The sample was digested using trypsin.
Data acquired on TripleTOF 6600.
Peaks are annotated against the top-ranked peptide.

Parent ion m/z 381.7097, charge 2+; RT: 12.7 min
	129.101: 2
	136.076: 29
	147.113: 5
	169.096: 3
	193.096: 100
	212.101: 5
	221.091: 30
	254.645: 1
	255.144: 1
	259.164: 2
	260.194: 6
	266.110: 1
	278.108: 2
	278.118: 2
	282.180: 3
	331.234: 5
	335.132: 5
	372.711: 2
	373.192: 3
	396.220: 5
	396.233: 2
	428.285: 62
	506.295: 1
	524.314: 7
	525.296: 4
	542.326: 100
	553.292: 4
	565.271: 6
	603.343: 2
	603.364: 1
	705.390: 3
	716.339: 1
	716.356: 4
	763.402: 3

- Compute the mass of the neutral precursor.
  761.405 Da, where the mass equals 2 times (m/z − 1.00728).

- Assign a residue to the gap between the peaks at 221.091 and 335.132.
  Observed difference: 114.041. Matching residue: asparagine (N). Residue mass: 114.043.

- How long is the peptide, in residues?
  7 residues long.

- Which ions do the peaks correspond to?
  129.101	y1-H2O
136.076	imm Y
147.113	y1
169.096	int PA
193.096	a2
212.101	int NP
221.091	b2
260.194	y2
282.180	int PAL
331.234	y3
335.132	b3
372.711	precursor-H2O++
373.192	precursor-NH3++
396.220	int NPAL
428.285	y4
525.296	y5-NH3
542.326	y5
705.390	y6

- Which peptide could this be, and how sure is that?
  GYNPALK (99%)

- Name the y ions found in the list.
  y1, y2, y3, y4, y5 and y6.